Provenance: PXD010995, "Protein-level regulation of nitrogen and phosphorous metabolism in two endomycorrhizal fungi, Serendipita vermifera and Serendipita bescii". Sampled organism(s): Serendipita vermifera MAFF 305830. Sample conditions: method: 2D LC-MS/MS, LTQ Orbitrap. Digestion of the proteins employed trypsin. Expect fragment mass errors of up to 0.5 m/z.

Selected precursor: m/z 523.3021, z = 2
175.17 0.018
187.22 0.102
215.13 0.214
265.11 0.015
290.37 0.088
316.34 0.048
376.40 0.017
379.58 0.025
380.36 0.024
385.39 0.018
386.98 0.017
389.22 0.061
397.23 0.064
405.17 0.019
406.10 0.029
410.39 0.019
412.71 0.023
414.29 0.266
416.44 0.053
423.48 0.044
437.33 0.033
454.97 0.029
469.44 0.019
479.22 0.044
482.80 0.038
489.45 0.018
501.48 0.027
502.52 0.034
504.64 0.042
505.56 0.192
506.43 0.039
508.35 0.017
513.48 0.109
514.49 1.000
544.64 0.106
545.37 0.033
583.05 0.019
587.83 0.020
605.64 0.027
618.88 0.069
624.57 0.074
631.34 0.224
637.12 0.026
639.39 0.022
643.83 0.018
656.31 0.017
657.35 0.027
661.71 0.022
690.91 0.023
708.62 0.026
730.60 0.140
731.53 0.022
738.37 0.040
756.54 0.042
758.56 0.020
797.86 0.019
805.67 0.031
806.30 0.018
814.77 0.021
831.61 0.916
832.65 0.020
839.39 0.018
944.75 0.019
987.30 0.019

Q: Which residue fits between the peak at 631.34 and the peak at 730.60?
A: Taking the difference yields 99.26, in agreement with valine (V), residue mass 99.07.

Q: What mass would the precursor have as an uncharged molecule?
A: That works out to 1044.590 Da: (m/z − 1.00728) × 2.

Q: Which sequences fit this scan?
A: TITVEIVDR, 99%

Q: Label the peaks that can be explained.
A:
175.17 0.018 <unknown>
187.22 0.102 <a2>
215.13 0.214 <b2>
265.11 0.015 <unknown>
290.37 0.088 <y2>
316.34 0.048 <b3>
376.40 0.017 <unknown>
379.58 0.025 <unknown>
380.36 0.024 <unknown>
385.39 0.018 <unknown>
386.98 0.017 <unknown>
389.22 0.061 <y3>
397.23 0.064 <unknown>
405.17 0.019 <unknown>
406.10 0.029 <unknown>
410.39 0.019 <unknown>
412.71 0.023 <unknown>
414.29 0.266 <unknown>
416.44 0.053 <y7(2+)>
423.48 0.044 <unknown>
437.33 0.033 <unknown>
454.97 0.029 <unknown>
469.44 0.019 <unknown>
479.22 0.044 <unknown>
482.80 0.038 <unknown>
489.45 0.018 <unknown>
501.48 0.027 <unknown>
502.52 0.034 <y4>
504.64 0.042 <unknown>
505.56 0.192 <unknown>
506.43 0.039 <unknown>
508.35 0.017 <unknown>
513.48 0.109 <unknown>
514.49 1.000 <precursor-H2O(2+)>
544.64 0.106 <b5>
545.37 0.033 <unknown>
583.05 0.019 <unknown>
587.83 0.020 <unknown>
605.64 0.027 <unknown>
618.88 0.069 <unknown>
624.57 0.074 <unknown>
631.34 0.224 <y5>
637.12 0.026 <unknown>
639.39 0.022 <b6-H2O>
643.83 0.018 <unknown>
656.31 0.017 <unknown>
657.35 0.027 <b6>
661.71 0.022 <unknown>
690.91 0.023 <unknown>
708.62 0.026 <unknown>
730.60 0.140 <y6>
731.53 0.022 <y6+i>
738.37 0.040 <unknown>
756.54 0.042 <b7>
758.56 0.020 <unknown>
797.86 0.019 <unknown>
805.67 0.031 <unknown>
806.30 0.018 <unknown>
814.77 0.021 <unknown>
831.61 0.916 <y7>
832.65 0.020 <y7+i>
839.39 0.018 <unknown>
944.75 0.019 <unknown>
987.30 0.019 <unknown>

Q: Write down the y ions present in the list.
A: y2, y3, y4, y5, y6 and y7.

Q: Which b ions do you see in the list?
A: b2, b3, b5, b6 and b7.

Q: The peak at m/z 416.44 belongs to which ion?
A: The m/z 416.44 peak is y7(2+), meaning the last 7 residues (TVEIVDR), charge 2+.